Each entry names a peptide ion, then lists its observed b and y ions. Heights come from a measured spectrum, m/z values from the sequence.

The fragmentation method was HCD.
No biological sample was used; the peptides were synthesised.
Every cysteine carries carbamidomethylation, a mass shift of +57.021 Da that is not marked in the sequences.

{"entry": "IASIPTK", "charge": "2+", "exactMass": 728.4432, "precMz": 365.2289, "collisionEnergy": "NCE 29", "peaks": [[147.113, 10, "y_1+"], [185.128, 12, "b_2+"], [248.160, 8, "y_2+"], [272.160, 2, "b_3+"], [345.213, 100, "y_3+"], [458.297, 4, "y_4+"], [545.329, 16, "y_5+"], [616.366, 30, "y_6+"]]}

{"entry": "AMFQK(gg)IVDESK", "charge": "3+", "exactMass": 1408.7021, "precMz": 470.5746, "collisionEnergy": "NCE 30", "peaks": [[147.113, 11, "y_1+"], [203.085, 29, "b_2+"], [234.145, 47, "y_2+"], [289.145, 3, "y_5++"], [350.153, 6, "b_3+"], [360.679, 4, "b_5++"], [363.187, 18, "y_3+"], [466.756, 9, "y_7++"], [478.214, 73, "y_4+"], [530.785, 7, "y_8++"], [577.283, 100, "y_5+"], [604.320, 33, "y_9++"], [669.840, 5, "y_10++"], [690.367, 45, "y_6+"], [720.350, 18, "b_5+"], [833.434, 7, "b_6+"], [932.505, 30, "y_7+"], [1060.563, 3, "y_8+"]]}

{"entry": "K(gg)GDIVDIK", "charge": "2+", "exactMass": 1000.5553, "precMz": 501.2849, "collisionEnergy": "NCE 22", "peaks": [[147.113, 17, "y_1+"], [260.197, 100, "y_2+"], [300.167, 4, "b_2+"], [375.224, 13, "y_3+"], [415.194, 5, "b_3+"], [474.292, 9, "y_4+"], [528.278, 11, "b_4+"], [587.376, 6, "y_5+"], [627.346, 12, "b_5+"], [702.403, 10, "y_6+"], [742.373, 91, "b_6+"], [759.425, 10, "y_7+"], [855.457, 17, "b_7+"]]}

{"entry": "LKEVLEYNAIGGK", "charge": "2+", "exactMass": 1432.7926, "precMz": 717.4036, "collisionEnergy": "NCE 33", "peaks": [[147.113, 13, "y_1+"], [204.134, 19, "y_2+"], [242.186, 78, "b_2+"], [261.156, 93, "y_3+"], [371.229, 81, "b_3+"], [374.240, 42, "y_4+"], [445.277, 28, "y_5+"], [470.297, 31, "b_4+"], [559.320, 34, "y_6+"], [583.381, 12, "b_5+"], [660.862, 49, "y_12++"], [712.424, 7, "b_6+"], [722.383, 56, "y_7+"], [851.426, 70, "y_8+"], [875.487, 3, "b_7+"], [964.510, 97, "y_9+"], [989.530, 3, "b_8+"], [1060.567, 9, "b_9+"], [1063.578, 64, "y_10+"], [1173.651, 5, "b_10+"], [1192.621, 100, "y_11+"], [1287.694, 2, "b_12+"], [1320.716, 3, "y_12+"]]}

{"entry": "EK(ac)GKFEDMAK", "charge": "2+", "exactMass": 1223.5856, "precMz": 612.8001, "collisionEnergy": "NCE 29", "peaks": [[147.113, 64, "y_1+"], [218.150, 30, "y_2+"], [300.155, 41, "b_2+"], [349.190, 30, "y_3+"], [357.177, 23, "b_3+"], [434.715, 5, "y_7++"], [463.226, 5, "y_8++"], [464.217, 13, "y_4+"], [548.279, 38, "y_9++"], [593.260, 13, "y_5+"], [740.328, 33, "y_6+"], [868.423, 14, "y_7+"], [876.410, 7, "b_7+"], [925.445, 100, "y_8+"], [1078.487, 13, "b_9+"]]}

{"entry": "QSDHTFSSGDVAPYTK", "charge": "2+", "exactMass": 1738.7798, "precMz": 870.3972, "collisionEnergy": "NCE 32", "peaks": [[147.113, 23, "y_1+"], [216.098, 4, "b_2+"], [248.160, 39, "y_2+"], [411.224, 11, "y_3+"], [468.184, 18, "b_4+"], [508.277, 100, "y_4+"], [531.710, 4, "b_10++"], [569.231, 19, "b_5+"], [579.314, 20, "y_5+"], [678.382, 11, "y_6+"], [705.338, 49, "y_13++"], [716.300, 7, "b_6+"], [803.332, 6, "b_7+"], [850.430, 7, "y_8+"], [890.364, 3, "b_8+"], [937.463, 6, "y_9+"], [1024.495, 13, "y_10+"], [1062.412, 20, "b_10+"], [1161.481, 12, "b_11+"], [1171.563, 23, "y_11+"], [1232.518, 26, "b_12+"], [1272.611, 16, "y_12+"], [1492.634, 2, "b_14+"], [1593.682, 3, "b_15+"]]}

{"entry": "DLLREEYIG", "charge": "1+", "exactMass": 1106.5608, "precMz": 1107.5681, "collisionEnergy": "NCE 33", "peaks": [[229.118, 23, "b_2+"], [342.202, 10, "b_3+"], [352.187, 2, "y_3+"], [498.303, 25, "b_4+"], [627.346, 12, "b_5+"], [756.389, 35, "b_6+"], [766.373, 6, "y_6+"], [879.457, 8, "y_7+"], [919.452, 22, "b_7+"], [992.541, 100, "y_8+"], [1032.536, 19, "b_8+"]]}

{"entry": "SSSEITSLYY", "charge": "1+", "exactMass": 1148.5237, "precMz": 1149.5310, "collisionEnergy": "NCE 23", "peaks": [[345.145, 12, "y_2+"], [391.146, 12, "b_4+"], [458.229, 5, "y_3+"], [504.230, 21, "b_5+"], [545.261, 5, "y_4+"], [605.278, 34, "b_6+"], [646.308, 26, "y_5+"], [692.310, 40, "b_7+"], [759.392, 19, "y_6+"], [805.394, 100, "b_8+"], [968.457, 97, "b_9+"]]}